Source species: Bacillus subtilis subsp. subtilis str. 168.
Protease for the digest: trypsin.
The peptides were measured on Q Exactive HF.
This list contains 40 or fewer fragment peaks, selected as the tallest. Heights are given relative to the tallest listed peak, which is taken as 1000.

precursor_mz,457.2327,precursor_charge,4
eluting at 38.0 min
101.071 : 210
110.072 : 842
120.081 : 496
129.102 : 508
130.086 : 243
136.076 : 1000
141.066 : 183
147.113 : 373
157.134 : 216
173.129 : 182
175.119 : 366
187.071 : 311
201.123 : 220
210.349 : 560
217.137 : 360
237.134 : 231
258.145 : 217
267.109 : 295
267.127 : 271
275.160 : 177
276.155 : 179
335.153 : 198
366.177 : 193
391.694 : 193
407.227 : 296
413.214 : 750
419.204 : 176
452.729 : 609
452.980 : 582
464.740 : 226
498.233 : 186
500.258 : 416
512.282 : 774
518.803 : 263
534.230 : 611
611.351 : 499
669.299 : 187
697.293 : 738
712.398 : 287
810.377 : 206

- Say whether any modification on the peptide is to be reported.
  No, nothing to report.

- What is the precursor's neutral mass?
  Applying (m/z − 1.00728) × 4 yields 1824.902 Da.

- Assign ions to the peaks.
  147.113,y1
276.155,y2
413.214,y3
512.282,y4
611.351,y5
712.398,y6
407.227,y7^2+
464.740,y8^2+
500.258,y9^2+
129.102,y1-18
130.086,y1-17
258.145,y2-18
419.204,b4-17
534.230,b5-17
267.127,b5-18^2+
697.293,b6-17
810.377,b7-17
498.233,b9-18^2+
101.071,a1
452.729,precursor-18^4+
452.980,precursor-17^4+
173.129,int. TV-28
187.071,int. AD
201.123,int. TV
237.134,int. VH
267.109,int. HE
366.177,int. IHD
110.072,immonium H
136.076,immonium Y

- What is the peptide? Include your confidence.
  QGIHDYIADTTVVHEK
Est. probability: 0.99
Alternative assignments: n/a

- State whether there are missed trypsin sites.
  None present.